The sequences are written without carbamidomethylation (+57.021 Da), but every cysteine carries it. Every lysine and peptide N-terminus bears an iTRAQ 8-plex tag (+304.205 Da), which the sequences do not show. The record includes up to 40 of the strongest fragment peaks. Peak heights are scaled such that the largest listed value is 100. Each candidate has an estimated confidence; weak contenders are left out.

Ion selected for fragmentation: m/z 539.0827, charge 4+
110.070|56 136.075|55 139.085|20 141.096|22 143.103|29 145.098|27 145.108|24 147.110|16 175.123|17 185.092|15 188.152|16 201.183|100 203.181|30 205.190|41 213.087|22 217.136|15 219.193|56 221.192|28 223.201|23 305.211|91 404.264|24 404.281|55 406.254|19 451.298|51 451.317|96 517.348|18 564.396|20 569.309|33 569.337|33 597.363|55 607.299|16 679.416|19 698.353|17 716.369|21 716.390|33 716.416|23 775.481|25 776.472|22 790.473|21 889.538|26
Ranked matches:
1) VLKEDALPDLK: 0.99
Mods: only the fixed ones | Molecular formula: C77[13C]21H169N22[15N]3O27 | Explained intensity: 29% | Backbone bonds with an ion: 7 of 10 | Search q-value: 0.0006 | Observed mass: 2152.302 Da | Order taken from the database: L2-D5
Ion assignments:
110.070|56 [n/a] 136.075|55 [n/a] 139.085|20 [n/a] 141.096|22 [n/a] 143.103|29 [n/a] 145.098|27 [n/a] 145.108|24 [n/a] 147.110|16 [n/a] 175.123|17 [n/a] 185.092|15 [n/a] 188.152|16 [n/a] 201.183|100 [n/a] 203.181|30 [n/a] 205.190|41 [n/a] 213.087|22 [n/a] 217.136|15 [n/a] 219.193|56 [n/a] 221.192|28 [n/a] 223.201|23 [n/a] 305.211|91 [tag ion] 404.264|24 [n/a] 404.281|55 [b1] 406.254|19 [n/a] 451.298|51 [n/a] 451.317|96 [y1] 517.348|18 [n/a] 564.396|20 [y2] 569.309|33 [n/a] 569.337|33 [n/a] 597.363|55 [b5++] 607.299|16 [n/a] 679.416|19 [y3] 698.353|17 [n/a] 716.369|21 [n/a] 716.390|33 [n/a] 716.416|23 [n/a] 775.481|25 [n/a] 776.472|22 [y4] 790.473|21 [n/a] 889.538|26 [y5]

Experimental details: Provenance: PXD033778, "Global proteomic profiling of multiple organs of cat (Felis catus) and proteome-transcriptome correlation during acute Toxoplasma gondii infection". Taxon: Felis catus. The sample: time: 7 days post-infection. The protease used was trypsin. Instrument = TripleTOF 5600.